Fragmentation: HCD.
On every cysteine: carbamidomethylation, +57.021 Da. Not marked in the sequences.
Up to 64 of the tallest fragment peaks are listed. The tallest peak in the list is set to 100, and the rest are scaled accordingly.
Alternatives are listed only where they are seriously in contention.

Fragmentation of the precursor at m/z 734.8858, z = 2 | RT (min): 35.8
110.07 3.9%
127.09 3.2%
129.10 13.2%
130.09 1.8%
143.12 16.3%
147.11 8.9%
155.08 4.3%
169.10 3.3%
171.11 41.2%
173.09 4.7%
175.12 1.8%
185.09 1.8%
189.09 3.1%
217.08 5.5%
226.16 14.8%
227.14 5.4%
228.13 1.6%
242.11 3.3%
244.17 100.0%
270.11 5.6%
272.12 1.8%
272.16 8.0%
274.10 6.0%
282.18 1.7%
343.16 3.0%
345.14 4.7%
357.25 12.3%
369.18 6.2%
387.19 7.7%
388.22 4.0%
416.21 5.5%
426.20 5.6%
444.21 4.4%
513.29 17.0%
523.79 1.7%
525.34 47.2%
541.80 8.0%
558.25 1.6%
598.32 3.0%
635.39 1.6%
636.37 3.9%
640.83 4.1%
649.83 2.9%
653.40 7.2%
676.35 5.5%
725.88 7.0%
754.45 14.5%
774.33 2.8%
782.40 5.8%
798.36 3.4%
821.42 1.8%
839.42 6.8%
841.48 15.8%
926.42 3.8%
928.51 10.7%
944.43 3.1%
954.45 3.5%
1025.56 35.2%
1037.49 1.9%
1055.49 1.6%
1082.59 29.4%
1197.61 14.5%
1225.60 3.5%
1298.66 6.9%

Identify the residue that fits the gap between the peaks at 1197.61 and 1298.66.
A residue mass of 101.05, that of threonine (T), matches the observed gap of 101.05.

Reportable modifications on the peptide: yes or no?
No, there is none to report.

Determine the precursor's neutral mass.
The m/z less the proton mass (1.00728), all multiplied by 2, is 1467.757 Da.

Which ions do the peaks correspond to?
147.11 [y1+ +K], 244.17 [y2+ +P], 357.25 [y3+ +L], 525.34 [y5+ +PA], 653.40 [y6+ +Q], 754.45 [y7+ +T], 841.48 [y8+ +S], 928.51 [y9+ +S], 1025.56 [y10+ +P], 513.29 [y10++], 1082.59 [y11+ +G], 541.80 [y11++], 1197.61 [y12+ +D], 1298.66 [y13+ +T], 649.83 [y13++], 171.11 [b2+ +VA], 272.16 [b3+ +T], 387.19 [b4+ +D], 444.21 [b5+ +G], 944.43 [b10+], 1225.60 [b13+ +PAL], 129.10 [y1-H2O+], 130.09 [y1-NH3+], 226.16 [y2-H2O+], 227.14 [y2-NH3+], 636.37 [y6-NH3+], 640.83 [y13-H2O++], 676.35 [y14-H2O++], 369.18 [b4-H2O+], 426.20 [b5-H2O+], 798.36 [b9-H2O+], 926.42 [b10-H2O+], 143.12 [a2+], 416.21 [a5+], 725.88 [p-H2O++], 127.09 [int(GP-CO)], 155.08 [int(GP)], 169.10 [int(PA)], 173.09 [int(AT)], 185.09 [int(PS)], 189.09 [int(ST)], 217.08 [int(TD)], 242.11 [int(GPS)], 270.11 [int(DGP)], 272.12 [int(PSS)], 274.10 [int(TDG)], 282.18 [int(PAL)], 345.14 [int(ATDG)]

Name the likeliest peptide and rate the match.
VATDGPSSTQPALPK 99%